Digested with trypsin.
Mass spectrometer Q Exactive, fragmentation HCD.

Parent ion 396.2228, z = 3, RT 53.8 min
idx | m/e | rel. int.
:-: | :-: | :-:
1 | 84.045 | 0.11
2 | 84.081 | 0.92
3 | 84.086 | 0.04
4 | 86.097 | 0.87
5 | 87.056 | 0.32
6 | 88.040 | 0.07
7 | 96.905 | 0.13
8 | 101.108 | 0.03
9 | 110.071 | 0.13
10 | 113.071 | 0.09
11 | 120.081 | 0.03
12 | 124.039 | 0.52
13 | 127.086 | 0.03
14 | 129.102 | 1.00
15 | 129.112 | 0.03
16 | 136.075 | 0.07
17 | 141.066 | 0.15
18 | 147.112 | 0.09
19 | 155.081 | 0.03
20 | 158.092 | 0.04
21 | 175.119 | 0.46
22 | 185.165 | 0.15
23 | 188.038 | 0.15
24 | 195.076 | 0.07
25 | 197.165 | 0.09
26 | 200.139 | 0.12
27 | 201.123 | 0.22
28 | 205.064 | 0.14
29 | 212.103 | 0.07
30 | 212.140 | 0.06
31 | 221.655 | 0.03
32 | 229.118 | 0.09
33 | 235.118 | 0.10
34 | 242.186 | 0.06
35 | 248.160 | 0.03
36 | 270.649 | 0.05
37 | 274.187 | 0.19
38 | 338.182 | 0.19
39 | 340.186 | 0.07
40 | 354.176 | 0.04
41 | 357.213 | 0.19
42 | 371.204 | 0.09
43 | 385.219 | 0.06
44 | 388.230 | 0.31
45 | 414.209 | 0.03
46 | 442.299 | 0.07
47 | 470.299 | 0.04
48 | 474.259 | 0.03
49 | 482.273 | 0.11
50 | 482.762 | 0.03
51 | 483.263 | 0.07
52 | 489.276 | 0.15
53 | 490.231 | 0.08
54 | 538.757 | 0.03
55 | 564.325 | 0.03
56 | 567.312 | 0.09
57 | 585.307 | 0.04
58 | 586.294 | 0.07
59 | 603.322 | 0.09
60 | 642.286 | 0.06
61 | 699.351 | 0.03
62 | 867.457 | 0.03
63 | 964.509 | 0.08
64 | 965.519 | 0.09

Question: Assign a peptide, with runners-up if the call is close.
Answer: {"KIDINNTNVR": "99%"}

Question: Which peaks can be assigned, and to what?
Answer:
- imm K-NH3, 84.081
- imm L/I, 86.097
- imm N, 87.056
- imm D, 88.040
- a1, 101.108
- imm R, 129.112
- y1-NH3, 158.092
- y1, 175.119
- b2, 242.186
- y2, 274.187
- b3-NH3, 340.186
- b3, 357.213
- y3-NH3, 371.204
- y3, 388.230
- a4, 442.299
- b4, 470.299
- y4, 489.276
- b5-NH3, 567.312
- y5-H2O, 585.307
- y5-NH3, 586.294
- y5, 603.322
- y6-H2O, 699.351